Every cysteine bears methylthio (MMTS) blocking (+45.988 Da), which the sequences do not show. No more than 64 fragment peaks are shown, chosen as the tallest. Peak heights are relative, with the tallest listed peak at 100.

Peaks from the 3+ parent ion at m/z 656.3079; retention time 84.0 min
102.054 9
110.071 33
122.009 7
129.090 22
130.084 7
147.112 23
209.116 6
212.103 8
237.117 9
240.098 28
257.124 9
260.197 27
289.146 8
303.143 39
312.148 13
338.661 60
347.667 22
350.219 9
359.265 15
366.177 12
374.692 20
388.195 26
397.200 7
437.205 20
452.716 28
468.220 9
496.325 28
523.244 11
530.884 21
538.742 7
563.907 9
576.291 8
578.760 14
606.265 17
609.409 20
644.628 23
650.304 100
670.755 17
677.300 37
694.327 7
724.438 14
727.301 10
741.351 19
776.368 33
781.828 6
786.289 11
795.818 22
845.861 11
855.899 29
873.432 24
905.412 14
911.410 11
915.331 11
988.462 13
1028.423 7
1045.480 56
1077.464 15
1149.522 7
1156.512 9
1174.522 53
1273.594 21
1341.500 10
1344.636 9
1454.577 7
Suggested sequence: QQTQHAVEGDCDIHVLK
Est. probability: 99%
Runners-up: none in contention
Mods: only the fixed ones
Molecular formula: C81H131N25O28S2
Mass error: -0.9 ppm
Bond coverage: 14 of 16
Measured neutral mass: 1965.902 Da
Peak identities: 102.054 = imm. E, 110.071 = imm. H, 130.084 = y1-17, 147.112 = y1, 240.098 = b2-17, 257.124 = b2, 260.197 = y2, 303.143 = b5-18^2, 312.148 = b5^2, 338.661 = b6-18^2, 347.667 = b6^2, 350.219 = IHV internal, 359.265 = y3, 366.177 = DIH internal, 388.195 = b7-18^2, 397.200 = b7^2, 452.716 = b8-18^2, 468.220 = b4-18, 496.325 = y4, 523.244 = y9^2, 538.742 = b10-18^2, 578.760 = y10-18^2, 606.265 = b5-17, 609.409 = y5, 650.304 = p-18^3, 670.755 = b12-18^2, 677.300 = b6-17, 694.327 = b6, 724.438 = y6, 727.301 = b13-18^2, 741.351 = y13^2, 776.368 = b7-17, 795.818 = b14-18^2, 855.899 = y15^2, 873.432 = y7, 905.412 = b8-17, 911.410 = y16-17^2, 988.462 = y8, 1045.480 = y9, 1077.464 = b10-17, 1156.512 = y10-18, 1174.522 = y10, 1273.594 = y11, 1344.636 = y12, 1454.577 = b13-17

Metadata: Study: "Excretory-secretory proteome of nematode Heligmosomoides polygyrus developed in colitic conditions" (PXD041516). Organism(s): Heligmosomoides polygyrus bakeri. The protease here was trypsin. Mass spectrometer used: LTQ Orbitrap Elite.